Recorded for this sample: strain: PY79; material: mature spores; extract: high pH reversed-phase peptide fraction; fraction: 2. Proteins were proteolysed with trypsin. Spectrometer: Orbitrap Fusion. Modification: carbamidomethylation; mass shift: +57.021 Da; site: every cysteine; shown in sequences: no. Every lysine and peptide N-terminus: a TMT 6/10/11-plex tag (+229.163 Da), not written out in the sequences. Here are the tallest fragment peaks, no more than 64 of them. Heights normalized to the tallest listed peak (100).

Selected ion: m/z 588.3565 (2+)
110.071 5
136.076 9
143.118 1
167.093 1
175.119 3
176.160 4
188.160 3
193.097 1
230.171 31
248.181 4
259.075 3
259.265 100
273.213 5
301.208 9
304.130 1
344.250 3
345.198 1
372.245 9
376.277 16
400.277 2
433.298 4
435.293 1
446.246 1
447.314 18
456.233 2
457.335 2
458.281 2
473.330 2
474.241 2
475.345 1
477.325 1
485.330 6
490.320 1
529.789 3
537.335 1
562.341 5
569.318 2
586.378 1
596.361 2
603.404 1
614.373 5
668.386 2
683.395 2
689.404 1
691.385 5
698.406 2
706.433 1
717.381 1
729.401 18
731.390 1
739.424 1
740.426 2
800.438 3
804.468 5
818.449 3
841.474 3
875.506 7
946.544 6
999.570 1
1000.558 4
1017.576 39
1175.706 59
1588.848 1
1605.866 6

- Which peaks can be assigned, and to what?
  whole tag 230.171, a1 273.213, b1 301.208, a2 344.250, b2 372.245, y1 376.277, y2 447.314, a3 457.335, b3 485.330, y3 562.341, a4 586.378, b4-H2O 596.361, b4 614.373, y4 691.385, b5 729.401, b6 800.438, y5 804.468, y6 875.506, precursor 1175.706

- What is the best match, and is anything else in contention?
  AALEDAK, probability 99%

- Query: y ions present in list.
  y1, y2, y3, y4, y5 and y6.

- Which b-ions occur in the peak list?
  b1, b2, b3, b4, b5 and b6.

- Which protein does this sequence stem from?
  3D-(3,5/4)-trihydroxycyclohexane-1,2-dione hydrolase (iolD, P42415), residues 576 to 582.

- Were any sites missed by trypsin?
  No, none.